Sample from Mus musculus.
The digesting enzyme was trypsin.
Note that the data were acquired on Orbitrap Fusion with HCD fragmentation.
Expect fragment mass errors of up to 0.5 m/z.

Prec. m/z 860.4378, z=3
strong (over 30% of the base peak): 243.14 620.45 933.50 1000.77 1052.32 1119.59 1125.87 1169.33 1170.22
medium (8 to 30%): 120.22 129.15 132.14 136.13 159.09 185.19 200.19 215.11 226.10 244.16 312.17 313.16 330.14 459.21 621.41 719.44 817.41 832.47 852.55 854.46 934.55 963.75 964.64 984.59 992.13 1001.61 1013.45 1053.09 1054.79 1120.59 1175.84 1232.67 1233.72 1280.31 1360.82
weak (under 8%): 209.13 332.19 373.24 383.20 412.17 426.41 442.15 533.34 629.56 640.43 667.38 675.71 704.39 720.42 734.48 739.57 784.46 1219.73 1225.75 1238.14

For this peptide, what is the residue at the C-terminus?
Arginine, written R.

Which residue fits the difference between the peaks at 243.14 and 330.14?
A difference of 87.00 is observed; it matches serine (S), residue mass 87.03.

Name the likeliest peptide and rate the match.
NQSFCPTVNLDKLWTLVSEQTR (99%)

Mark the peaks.
120.22 imm. F, 159.09 imm. W, 215.11 a2, 226.10 b2-NH3, 243.14 b2, 312.17 b3-H2O, 330.14 b3, 459.21 b4-H2O, 533.34 y4, 620.45 y5, 621.41 y5 isotope, 667.38 y17+++, 719.44 y6, 720.42 y6 isotope, 832.47 y7, 854.46 precursor-H2O+++, 933.50 y8, 934.55 y8 isotope, 1000.77 y17++, 1052.32 y18++, 1119.59 y9, 1120.59 y9 isotope, 1125.87 y19++, 1169.33 y20++, 1219.73 b11, 1232.67 y10, 1233.72 y10 isotope, 1360.82 y11

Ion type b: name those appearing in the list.
b2, b3 and b11.